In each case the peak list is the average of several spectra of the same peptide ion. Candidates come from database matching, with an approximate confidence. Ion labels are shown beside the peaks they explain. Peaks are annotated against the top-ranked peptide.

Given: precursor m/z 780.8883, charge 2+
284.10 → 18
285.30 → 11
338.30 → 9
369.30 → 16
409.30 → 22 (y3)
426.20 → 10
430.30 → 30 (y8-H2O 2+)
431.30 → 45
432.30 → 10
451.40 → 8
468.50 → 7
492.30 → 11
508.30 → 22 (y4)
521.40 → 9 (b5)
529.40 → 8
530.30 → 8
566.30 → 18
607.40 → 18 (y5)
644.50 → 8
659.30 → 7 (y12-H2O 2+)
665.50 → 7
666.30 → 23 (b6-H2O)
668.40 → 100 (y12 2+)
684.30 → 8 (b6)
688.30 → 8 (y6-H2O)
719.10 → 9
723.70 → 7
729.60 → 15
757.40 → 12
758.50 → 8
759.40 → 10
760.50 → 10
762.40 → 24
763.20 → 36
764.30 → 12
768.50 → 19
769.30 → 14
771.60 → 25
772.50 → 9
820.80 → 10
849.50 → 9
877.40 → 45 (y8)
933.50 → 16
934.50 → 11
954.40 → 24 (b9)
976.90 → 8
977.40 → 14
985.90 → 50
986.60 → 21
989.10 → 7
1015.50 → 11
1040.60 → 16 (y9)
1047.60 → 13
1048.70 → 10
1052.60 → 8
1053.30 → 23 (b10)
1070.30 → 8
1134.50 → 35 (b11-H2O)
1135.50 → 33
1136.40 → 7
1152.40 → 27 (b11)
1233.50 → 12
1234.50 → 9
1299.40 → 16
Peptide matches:
#1 Q(-17.03)NPPTYGNVVVFDK (99%)
Modified residues: cyclisation to pyroglutamate on Q1; Molecular formula: C72H105N17O22; Monoisotopic mass: 1559.7620 Da; Cleavages seen: 6 of 13

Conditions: Sampled organism(s): Rattus norvegicus. Fragmentation method: CID. Fragments were measured at unit resolution, so match them within 0.5 m/z.